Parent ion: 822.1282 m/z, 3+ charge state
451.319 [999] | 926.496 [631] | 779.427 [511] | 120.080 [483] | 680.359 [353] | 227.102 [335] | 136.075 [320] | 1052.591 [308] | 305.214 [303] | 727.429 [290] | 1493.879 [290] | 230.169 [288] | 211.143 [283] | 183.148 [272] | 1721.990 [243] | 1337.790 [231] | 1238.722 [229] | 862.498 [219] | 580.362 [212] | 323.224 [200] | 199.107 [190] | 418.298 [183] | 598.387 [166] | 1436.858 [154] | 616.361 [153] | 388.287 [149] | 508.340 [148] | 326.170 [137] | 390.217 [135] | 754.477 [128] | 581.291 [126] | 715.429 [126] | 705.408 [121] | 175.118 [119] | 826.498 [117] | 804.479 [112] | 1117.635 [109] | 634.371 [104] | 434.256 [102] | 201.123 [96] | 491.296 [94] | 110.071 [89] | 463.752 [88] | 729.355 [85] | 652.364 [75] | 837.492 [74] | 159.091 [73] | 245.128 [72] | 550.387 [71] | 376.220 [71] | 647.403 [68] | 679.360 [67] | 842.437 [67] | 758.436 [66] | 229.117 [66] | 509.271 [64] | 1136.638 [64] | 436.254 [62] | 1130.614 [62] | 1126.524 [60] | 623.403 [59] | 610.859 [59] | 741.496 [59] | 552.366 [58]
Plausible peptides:
1) (tmtpro)-EM(ox)VVFPLLYPEVFEK(tmtpro) (99%)
Modified residues: a TMTpro tag on the N-terminus, oxidation on M2 and a TMTpro tag on K15 | Calculated monoisotopic mass: 2463.3621 Da | Share of listed intensity explained: 60% | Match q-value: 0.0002 | Order not fixed by the main ion series: P6-L7, L8-Y9, P10-E11
Peak annotations: y1 = 451.319; y2 = 580.362; y3 = 727.429; y4 = 826.498; y6 = 1052.591; b1 = 434.256; b2 = 581.291; b3 = 680.359; b4 = 779.427; b5 = 926.496; b7 = 1136.638; b3-CH4SO = 616.361; b4-CH4SO = 715.429; b5-CH4SO = 862.498; a3 = 652.364; int PL-CO = 183.148; int PE-CO = 199.107; int EV-CO = 201.123; int PL = 211.143; int PE = 227.102; int EV = 229.117; int FP = 245.128; int PEV = 326.170; immonium F = 120.080; immonium Y = 136.075; whole tag = 305.214

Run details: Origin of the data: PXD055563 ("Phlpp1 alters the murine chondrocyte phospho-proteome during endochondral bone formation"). Material from Mus musculus was analysed. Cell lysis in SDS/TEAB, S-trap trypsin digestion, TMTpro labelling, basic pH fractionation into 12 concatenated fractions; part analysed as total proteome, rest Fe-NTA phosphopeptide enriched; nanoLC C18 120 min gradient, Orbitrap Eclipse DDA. The sample: material: chondrocytes; extract: total protein (unenriched); fraction: 12. The proteins underwent trypsin digestion.